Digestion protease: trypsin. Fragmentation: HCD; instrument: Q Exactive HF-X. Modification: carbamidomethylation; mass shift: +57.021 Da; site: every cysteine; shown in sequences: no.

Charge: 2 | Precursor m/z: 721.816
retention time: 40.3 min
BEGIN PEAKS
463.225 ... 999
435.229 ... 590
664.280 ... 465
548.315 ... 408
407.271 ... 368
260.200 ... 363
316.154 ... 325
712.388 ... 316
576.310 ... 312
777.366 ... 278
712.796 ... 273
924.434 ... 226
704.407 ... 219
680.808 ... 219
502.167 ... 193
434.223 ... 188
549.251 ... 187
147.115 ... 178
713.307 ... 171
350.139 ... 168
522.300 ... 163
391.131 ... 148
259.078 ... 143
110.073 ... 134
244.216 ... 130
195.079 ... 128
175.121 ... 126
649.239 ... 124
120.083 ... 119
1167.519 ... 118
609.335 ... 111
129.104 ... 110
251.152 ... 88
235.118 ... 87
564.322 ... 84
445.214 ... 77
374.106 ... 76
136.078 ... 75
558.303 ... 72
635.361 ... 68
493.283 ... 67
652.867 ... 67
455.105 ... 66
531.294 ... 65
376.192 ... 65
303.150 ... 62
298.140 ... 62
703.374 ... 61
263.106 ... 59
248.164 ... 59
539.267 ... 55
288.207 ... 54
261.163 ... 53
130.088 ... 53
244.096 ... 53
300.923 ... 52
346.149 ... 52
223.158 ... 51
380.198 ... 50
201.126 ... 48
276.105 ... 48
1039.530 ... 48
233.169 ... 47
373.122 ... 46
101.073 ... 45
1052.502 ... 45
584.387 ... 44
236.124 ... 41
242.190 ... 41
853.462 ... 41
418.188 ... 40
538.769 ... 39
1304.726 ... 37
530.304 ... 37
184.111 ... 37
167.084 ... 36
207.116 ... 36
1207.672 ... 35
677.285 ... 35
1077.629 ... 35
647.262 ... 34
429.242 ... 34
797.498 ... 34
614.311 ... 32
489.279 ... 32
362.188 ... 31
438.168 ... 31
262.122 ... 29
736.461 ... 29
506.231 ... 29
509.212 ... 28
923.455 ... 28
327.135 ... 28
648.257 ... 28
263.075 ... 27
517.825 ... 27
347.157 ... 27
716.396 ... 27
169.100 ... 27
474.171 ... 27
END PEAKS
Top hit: QM[+15.9949]DQFLN[+0.9840]DMQR
Reliability: almost certain, 99%
Alternatives: -
Modifications: oxidation on M2 and deamidation on N7 | Chemical formula: C58H91N17O22S2 | Theoretical neutral mass: 1441.5966 Da | Backbone bonds with an ion: 8 of 10 | Measured neutral mass: 1441.617 Da
Interpreted peaks:
y(1) +R 175.121
y(3) +MQ 434.223
y(4) +D 549.251
y(5) +N[+0.9840] 664.280
y(6) +L 777.366
y(7) +F 924.434
y(8) +Q 1052.502
y(9) +D 1167.519
b(2) +QM[+15.9949] 276.105
b(3) +D 391.131
b(2)-NH3 259.078
b(3)-CH4SO 327.135
b(3)-H2O 373.122
b(3)-NH3 374.106
b(4)-NH3 502.167
b(5)-H2O 648.257
b(5)-NH3 649.239
a(1) 101.073
precursor-NH3++ 713.307
internal FLN[+0.9840] 376.192
imm. F 120.083